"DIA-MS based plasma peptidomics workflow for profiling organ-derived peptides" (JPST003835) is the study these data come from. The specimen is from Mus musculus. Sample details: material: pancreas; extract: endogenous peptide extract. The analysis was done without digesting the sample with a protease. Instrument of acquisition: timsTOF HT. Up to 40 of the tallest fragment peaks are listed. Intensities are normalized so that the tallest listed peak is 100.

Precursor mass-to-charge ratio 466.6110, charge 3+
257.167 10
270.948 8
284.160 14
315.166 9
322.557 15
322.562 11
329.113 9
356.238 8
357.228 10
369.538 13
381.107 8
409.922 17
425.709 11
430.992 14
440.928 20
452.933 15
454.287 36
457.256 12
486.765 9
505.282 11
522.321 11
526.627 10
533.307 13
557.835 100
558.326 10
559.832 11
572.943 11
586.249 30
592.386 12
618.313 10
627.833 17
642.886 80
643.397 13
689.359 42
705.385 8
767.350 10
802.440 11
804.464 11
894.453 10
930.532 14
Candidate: [Acetyl]-AGIAIKLAKDREA
Est. probability: 0.99
Alternatives: none
Modifications: acetylation on the N-terminus | Backbone bonds with an ion: 8 of 12 | Source protein: Calpain-2 catalytic subunit (Capn2, O08529) | Taxon: Mus musculus | Measured neutral mass: 1396.811 Da | Residues the ladder does not order: K9-A13
Fragment assignments:
257.167 10 ?
270.948 8 ?
284.160 14 b3
315.166 9 internal AKD
322.557 15 ?
322.562 11 ?
329.113 9 ?
356.238 8 ?
357.228 10 ?
369.538 13 ?
381.107 8 ?
409.922 17 y11^3+
425.709 11 ?
430.992 14 ?
440.928 20 ?
452.933 15 ?
454.287 36 ?
457.256 12 y8-17^2+
486.765 9 ?
505.282 11 ?
522.321 11 y9^2+
526.627 10 ?
533.307 13 ?
557.835 100 y10^2+
558.326 10 ?
559.832 11 ?
572.943 11 ?
586.249 30 ?
592.386 12 ?
618.313 10 y5
627.833 17 ?
642.886 80 y12^2+
643.397 13 ?
689.359 42 y6
705.385 8 ?
767.350 10 ?
802.440 11 y7
804.464 11 ?
894.453 10 ?
930.532 14 y8